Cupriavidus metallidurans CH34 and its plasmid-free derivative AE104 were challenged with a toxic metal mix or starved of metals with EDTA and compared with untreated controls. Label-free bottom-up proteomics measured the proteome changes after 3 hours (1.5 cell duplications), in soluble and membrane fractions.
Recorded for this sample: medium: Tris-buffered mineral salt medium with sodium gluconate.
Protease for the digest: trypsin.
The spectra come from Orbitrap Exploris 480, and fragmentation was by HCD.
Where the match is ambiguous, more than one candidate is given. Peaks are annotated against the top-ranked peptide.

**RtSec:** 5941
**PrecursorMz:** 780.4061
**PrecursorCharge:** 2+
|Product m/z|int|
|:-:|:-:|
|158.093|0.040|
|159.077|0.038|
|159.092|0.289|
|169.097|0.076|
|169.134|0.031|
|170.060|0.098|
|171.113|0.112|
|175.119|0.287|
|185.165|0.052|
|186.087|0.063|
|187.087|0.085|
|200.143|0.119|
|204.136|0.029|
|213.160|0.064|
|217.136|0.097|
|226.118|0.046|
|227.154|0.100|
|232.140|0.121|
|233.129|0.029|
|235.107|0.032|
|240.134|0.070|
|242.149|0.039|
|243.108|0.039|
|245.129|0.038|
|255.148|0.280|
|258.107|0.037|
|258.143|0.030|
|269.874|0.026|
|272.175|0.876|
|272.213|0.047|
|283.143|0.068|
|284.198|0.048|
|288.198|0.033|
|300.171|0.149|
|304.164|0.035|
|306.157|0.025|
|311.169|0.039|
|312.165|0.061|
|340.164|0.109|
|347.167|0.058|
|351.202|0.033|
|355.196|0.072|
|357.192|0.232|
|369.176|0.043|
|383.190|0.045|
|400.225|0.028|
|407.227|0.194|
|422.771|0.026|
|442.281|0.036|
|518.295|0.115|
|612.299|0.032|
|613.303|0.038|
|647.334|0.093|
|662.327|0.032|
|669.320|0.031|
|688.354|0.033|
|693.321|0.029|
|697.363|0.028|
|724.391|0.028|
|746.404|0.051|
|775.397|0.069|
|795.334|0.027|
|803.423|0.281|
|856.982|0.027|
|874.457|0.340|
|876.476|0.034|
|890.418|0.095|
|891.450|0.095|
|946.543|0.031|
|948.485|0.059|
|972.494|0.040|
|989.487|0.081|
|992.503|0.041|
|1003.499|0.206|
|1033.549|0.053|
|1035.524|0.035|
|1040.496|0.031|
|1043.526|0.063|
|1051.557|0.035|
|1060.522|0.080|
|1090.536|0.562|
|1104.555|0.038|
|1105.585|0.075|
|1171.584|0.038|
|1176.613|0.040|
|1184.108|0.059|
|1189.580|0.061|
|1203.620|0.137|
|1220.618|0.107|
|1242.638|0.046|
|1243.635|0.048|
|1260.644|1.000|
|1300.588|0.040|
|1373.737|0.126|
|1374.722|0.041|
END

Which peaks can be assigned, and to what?
175.119 = y1 +R, 304.164 = y2 +E, 518.295 = y4 +TI, 647.334 = y5 +E, 746.404 = y6 +V, 803.423 = y7 +G, 874.457 = y8 +A, 1003.499 = y9 +E, 1090.536 = y10 +S, 1203.620 = y11 +L, 1260.644 = y12 +G, 1373.737 = y13 +I, 300.171 = b2 +WI, 357.192 = b3 +G, 158.093 = y1-17, 1242.638 = y12-18, 272.175 = a2, 171.113 = internal IG, 240.134 = internal GLS-18, 258.107 = internal EAG, 258.143 = internal GLS, 284.198 = internal IGL, 159.092 = imm(W), 1243.635 = y12-18 iso1

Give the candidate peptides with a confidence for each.
WIGLSEAGVETIER (prob. 0.99)

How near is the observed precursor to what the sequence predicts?
Using the theoretical m/z of 780.4068, one obtains an error of -0.9 ppm.